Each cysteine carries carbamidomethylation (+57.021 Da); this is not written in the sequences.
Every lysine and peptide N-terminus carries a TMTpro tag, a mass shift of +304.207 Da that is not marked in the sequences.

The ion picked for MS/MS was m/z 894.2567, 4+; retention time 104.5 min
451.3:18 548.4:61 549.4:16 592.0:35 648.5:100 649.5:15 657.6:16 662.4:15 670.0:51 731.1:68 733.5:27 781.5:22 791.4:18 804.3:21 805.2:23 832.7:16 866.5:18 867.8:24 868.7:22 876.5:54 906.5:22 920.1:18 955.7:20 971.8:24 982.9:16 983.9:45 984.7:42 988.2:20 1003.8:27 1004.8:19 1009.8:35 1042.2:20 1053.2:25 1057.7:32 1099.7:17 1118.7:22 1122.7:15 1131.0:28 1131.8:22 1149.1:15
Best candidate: SLDIPVAVTIFFGANDSALKDENPK [high, 99%]
Calculated mass: 3572.9912 Da | Backbone bonds with an ion: 13 of 24 | Protein: Isoamyl acetate-hydrolyzing esterase 1 homolog (IAH1, Q2TAA2) | Position in protein: 75-99 | Taxon: Homo sapiens | Precursor neutral mass: 3572.998 Da | Cleavage: one end was not made by the enzyme | Order taken from the database: S1-I4, P5-V8, T9-I10, N15-L19
Interpreted peaks: 451.3 y1 | 548.4 y2 | 549.4 y2 13C | 662.4 y3 | 670.0 y6 2+ | 731.1 b11 2+ | 733.5 b4 | 791.4 y4 | 804.3 b12 2+ | 906.5 y5 | 920.1 y11 2+ | 955.7 y12 2+ | 983.9 y13 2+ | 1053.2 b18-H2O 2+ | 1057.7 y14 2+ | 1099.7 b8 | 1118.7 b19 2+ | 1131.0 y15 2+

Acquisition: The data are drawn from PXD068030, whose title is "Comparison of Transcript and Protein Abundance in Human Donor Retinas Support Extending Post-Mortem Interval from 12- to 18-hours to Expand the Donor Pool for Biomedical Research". The sample analysed here came from Homo sapiens. Sample details: material: retina (macular punch inferior to fovea); mixed in multiplex: post-mortem interval 12 h and 18 h, 7 donors; fraction: high pH fraction 35% acetonitrile. The proteins were cleaved with trypsin. Measured on Orbitrap Eclipse (CID). Fragment m/z values are accurate only to about 0.5.